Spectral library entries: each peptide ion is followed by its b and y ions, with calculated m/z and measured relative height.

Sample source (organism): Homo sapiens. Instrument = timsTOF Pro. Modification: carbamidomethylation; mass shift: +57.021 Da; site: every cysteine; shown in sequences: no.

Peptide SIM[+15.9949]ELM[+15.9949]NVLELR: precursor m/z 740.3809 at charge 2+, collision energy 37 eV
288.203;0.60(y2+)  348.159;0.36(b3+)  417.246;0.46(y3+)  477.201;1.00(b4+)  530.330;0.36(y4+)  590.285;0.33(b5+)  629.398;0.20(y5+)  737.321;0.22(b6+)  743.441;0.57(y6+)  851.364;0.50(b7+)
890.476;0.08(y7+)  950.432;0.34(b8+)  1003.560;0.64(y8+)  1063.516;0.22(b9+)  1132.603;0.20(y9+)  1279.638;0.33(y10+)

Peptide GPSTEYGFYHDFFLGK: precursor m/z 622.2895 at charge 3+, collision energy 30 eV
317.218;0.52(y3+)  472.204;0.96(b5+)  513.756;0.57(y8++)  611.355;0.59(y5+)  615.801;0.73(y10++)  635.267;0.81(b6+)  697.332;0.83(y11++)  726.382;0.62(y6+)  761.854;0.83(y12++)  812.378;0.52(y13++)
855.894;1.00(y14++)  863.441;0.49(y7+)  1002.420;0.12(b9+)  1230.594;0.60(y10+)

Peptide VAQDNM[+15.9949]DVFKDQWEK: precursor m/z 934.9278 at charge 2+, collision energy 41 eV
276.155;0.57(y2+)  414.198;0.77(b4+)  462.235;0.41(y3+)  528.241;1.00(b5+)  590.293;0.44(y4+)  675.277;0.18(b6+)  705.320;0.48(y5+)  790.304;0.21(b7+)  833.415;0.19(y6+)  889.372;0.42(b8+)
980.484;0.39(y7+)  1079.552;0.24(y8+)  1407.621;0.46(b12+)  1570.684;0.38(y12+)  1593.700;0.25(b13+)

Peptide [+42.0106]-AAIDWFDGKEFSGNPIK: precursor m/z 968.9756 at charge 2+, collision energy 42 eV
260.197;0.75(y2+)  298.176;0.53(b3+)  357.250;0.95(y3+)  413.203;0.88(b4+)  528.314;0.64(y5+)  599.282;0.55(b5+)  615.346;0.26(y6+)  762.414;0.44(y7+)  891.457;0.27(y8+)  1076.573;0.45(y10+)
1175.537;1.00(b10+)  1191.600;0.46(y11+)

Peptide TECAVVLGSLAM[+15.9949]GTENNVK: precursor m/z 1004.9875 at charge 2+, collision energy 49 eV
391.128;0.48(b3+)  462.165;0.85(b4+)  474.267;0.36(y4+)  561.234;1.00(b5+)  603.310;0.38(y5+)  660.302;0.29(b6+)  704.357;0.15(y6+)  761.379;0.55(y7+)  773.386;0.35(b7+)  830.408;0.80(b8+)
908.414;0.38(y8+)  917.440;0.20(b9+)  979.451;0.34(y9+)  1030.524;0.29(b10+)  1092.535;0.40(y10+)  1101.561;0.08(b11+)  1179.567;0.35(y11+)  1236.589;0.59(y12+)  1349.673;0.23(y13+)  1448.741;0.08(y14+)
1547.810;0.25(y15+)

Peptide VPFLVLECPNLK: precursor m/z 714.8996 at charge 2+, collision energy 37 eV
260.197;0.42(y2+)  344.197;0.39(b3+)  374.240;0.10(y3+)  457.281;0.84(b4+)  471.293;1.00(y4+)  556.349;0.34(b5+)  631.323;0.68(y5+)  669.433;0.10(b6+)  760.366;0.52(y6+)  798.476;0.29(b7+)
873.450;0.87(y7+)  958.507;0.16(b8+)  972.518;0.58(y8+)  1085.602;0.24(y9+)  1169.602;0.09(b10+)  1232.671;0.18(y10+)  1329.724;0.19(y11+)

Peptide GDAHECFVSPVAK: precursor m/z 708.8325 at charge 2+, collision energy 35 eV
317.218;0.44(y3+)  381.152;0.45(b4+)  414.271;0.92(y4+)  501.303;1.00(y5+)  510.194;0.52(b5+)  670.225;0.66(b6+)  747.440;0.20(y7+)  817.293;0.31(b7+)  907.471;0.54(y8+)  916.362;0.19(b8+)
1003.394;0.65(b9+)  1036.513;0.09(y9+)  1199.515;0.08(b11+)  1270.552;0.17(b12+)

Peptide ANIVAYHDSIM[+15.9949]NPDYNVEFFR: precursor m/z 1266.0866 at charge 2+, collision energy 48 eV
299.171;0.19(b3+)  322.187;0.61(y2+)  398.240;0.83(b4+)  469.256;0.64(y3+)  469.277;0.93(b5+)  598.298;0.81(y4+)  632.340;1.00(b6+)  769.399;0.14(b7+)  811.410;0.60(y6+)  884.426;0.84(b8+)
971.458;0.14(b9+)  974.473;0.63(y7+)  1084.542;0.36(b10+)  1186.553;0.59(y9+)  1231.578;0.17(b11+)  1300.596;0.61(y10+)  1345.620;0.56(b12+)  1647.747;0.20(y13+)

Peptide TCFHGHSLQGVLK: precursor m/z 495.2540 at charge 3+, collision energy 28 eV
370.650;1.00(b6++)  416.287;0.74(y4+)  441.264;0.60(y8++)  534.738;0.69(b9++)  538.304;1.00(y10++)  544.345;0.48(y5+)  546.213;0.23(b4+)  691.854;0.76(y12++)  740.293;0.78(b6+)  827.325;0.36(b7+)
938.542;0.23(y9+)

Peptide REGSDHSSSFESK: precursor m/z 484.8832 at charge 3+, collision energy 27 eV
341.649;0.62(b6++)  472.197;0.84(b9++)  545.231;0.56(b5+)  545.731;0.73(b10++)  597.288;0.64(y5+)  610.252;1.00(b11++)  682.290;0.58(b6+)  769.322;0.58(b7+)  771.352;0.10(y7+)  1090.455;0.45(b10+)

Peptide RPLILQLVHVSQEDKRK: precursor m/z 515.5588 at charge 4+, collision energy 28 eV
254.161;0.32(b2+)  297.210;0.48(b5++)  303.214;0.58(y2+)  361.240;0.52(b6++)  367.245;0.66(b3+)  431.309;0.34(y3+)  445.738;0.57(y7++)  480.329;0.69(b4+)  495.272;0.43(y8++)  535.845;0.83(b9++)
546.336;0.23(y4+)  563.802;0.83(y9++)  585.380;0.38(b10++)  593.413;0.60(b5+)  613.336;1.00(y10++)  669.878;0.28(y11++)  675.378;0.26(y5+)  721.472;0.43(b6+)  733.907;0.30(y12++)  790.449;0.27(y13++)
803.437;0.19(y6+)  834.556;0.48(b7+)  890.469;0.30(y7+)  933.624;0.29(b8+)  989.537;0.54(y8+)

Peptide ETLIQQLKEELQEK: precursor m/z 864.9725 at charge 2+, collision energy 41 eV
276.155;1.00(y2+)  344.182;0.70(b3+)  457.266;0.14(b4+)  517.298;0.36(y4+)  585.324;0.67(b5+)  646.341;0.59(y5+)  713.383;0.62(b6+)  775.383;0.88(y6+)  826.467;0.84(b7+)  903.478;0.71(y7+)
1016.562;0.62(y8+)  1144.621;0.58(y9+)  1212.647;0.33(b10+)  1272.679;0.38(y10+)  1385.763;0.14(y11+)